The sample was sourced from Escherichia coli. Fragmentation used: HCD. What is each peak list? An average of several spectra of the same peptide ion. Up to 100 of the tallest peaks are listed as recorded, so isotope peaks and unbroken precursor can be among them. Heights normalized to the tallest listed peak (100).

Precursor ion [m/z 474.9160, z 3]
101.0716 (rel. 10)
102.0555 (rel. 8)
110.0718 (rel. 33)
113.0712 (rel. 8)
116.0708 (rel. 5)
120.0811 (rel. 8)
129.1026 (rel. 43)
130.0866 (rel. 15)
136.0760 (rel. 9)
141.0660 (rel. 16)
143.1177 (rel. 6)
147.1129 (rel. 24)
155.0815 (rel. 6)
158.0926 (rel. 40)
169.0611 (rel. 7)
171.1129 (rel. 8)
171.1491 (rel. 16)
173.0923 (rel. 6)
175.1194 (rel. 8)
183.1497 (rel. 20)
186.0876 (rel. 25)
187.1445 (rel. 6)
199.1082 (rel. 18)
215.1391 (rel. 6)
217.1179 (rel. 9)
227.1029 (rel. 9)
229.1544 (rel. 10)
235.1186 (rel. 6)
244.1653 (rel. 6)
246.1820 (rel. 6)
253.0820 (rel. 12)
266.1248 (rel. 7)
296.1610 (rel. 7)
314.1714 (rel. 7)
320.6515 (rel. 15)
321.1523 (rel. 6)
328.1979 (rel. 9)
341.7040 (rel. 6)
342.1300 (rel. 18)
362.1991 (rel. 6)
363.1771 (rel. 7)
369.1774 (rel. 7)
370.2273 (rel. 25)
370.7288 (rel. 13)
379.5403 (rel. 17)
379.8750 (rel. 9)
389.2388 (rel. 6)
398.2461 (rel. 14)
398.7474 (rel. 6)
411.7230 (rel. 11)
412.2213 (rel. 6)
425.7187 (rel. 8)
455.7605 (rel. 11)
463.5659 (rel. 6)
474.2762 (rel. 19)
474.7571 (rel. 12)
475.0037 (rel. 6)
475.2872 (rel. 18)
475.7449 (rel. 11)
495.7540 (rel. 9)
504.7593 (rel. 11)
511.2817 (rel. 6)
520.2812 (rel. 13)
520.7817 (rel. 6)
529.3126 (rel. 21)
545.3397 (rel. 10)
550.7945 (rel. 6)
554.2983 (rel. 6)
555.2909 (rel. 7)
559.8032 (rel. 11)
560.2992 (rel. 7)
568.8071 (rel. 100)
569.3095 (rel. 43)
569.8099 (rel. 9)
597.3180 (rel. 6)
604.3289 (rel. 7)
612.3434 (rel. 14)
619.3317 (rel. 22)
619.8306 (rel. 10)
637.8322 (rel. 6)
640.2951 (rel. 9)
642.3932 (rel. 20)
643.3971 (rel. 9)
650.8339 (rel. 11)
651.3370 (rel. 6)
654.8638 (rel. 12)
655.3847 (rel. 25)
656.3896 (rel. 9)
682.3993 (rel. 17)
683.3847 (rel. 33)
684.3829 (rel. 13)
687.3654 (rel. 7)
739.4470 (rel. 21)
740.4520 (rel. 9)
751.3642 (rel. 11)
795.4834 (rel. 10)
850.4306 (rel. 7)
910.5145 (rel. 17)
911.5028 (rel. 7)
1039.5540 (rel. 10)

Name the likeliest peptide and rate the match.
NATPEDIHRLEK
Confidence in the match: very strong

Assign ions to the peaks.
- immonium E, 102.06
- immonium H, 110.07
- y1-H2O+, 129.10
- y1-NH3+, 130.09
- y1+, 147.11
- a2+, 158.09
- b2-NH3+, 169.06
- b2+, 186.09
- y5++, 341.70
- PED internal, 342.13
- y9+++, 379.54
- y9+++ iso1, 379.88
- y3+, 389.24
- y6++, 398.25
- y6++ iso1, 398.75
- y7++, 455.76
- y8++, 520.28
- y8++ iso1, 520.78
- y4+, 545.34
- y9-H2O++, 559.80
- y9-H2O++ iso1, 560.30
- y9++, 568.81
- y9++ iso1, 569.31
- y9++ iso2, 569.81
- y10++, 619.33
- y10++ iso1, 619.83
- y5+, 682.40
- y6+, 795.48
- y7+, 910.51
- y7+ iso1, 911.50
- y8+, 1039.55